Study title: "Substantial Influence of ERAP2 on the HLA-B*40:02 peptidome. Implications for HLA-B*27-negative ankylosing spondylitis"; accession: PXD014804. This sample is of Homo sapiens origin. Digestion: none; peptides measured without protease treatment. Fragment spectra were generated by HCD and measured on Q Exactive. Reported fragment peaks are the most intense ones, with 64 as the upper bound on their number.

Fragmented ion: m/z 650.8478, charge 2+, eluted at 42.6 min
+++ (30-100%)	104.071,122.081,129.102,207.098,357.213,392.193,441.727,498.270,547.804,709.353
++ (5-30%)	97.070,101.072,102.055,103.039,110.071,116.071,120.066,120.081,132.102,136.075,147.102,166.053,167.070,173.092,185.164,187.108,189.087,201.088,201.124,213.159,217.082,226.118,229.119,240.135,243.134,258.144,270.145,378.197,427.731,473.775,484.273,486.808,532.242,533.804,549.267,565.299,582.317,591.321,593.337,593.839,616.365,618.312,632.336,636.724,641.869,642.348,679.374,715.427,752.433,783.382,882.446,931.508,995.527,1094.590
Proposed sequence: KEYQPHVIVST
Match confidence: 99%
Modifications: none | Formula: C59H93N15O18 | Monoisotopic mass: 1299.6823 Da | Share of listed intensity explained: 50% | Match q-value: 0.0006 | Protein's organism: Homo sapiens | Neutral mass: 1299.681 Da
Marked peaks:
120.066,y1
207.098,y2
752.433,y7
258.144,b2
549.267,b4
783.382,b6
392.193,b6(2+)
882.446,b7
441.727,b7(2+)
995.527,b8
498.270,b8(2+)
1094.590,b9
547.804,b9(2+)
591.321,b10(2+)
102.055,y1-H2O
189.087,y2-H2O
240.135,b2-H2O
532.242,b4-NH3
582.317,b10-H2O(2+)
185.164,internal VI-CO
187.108,internal VS
213.159,internal VI
226.118,internal QP
101.072,imm. Q
110.071,imm. H
136.075,imm. Y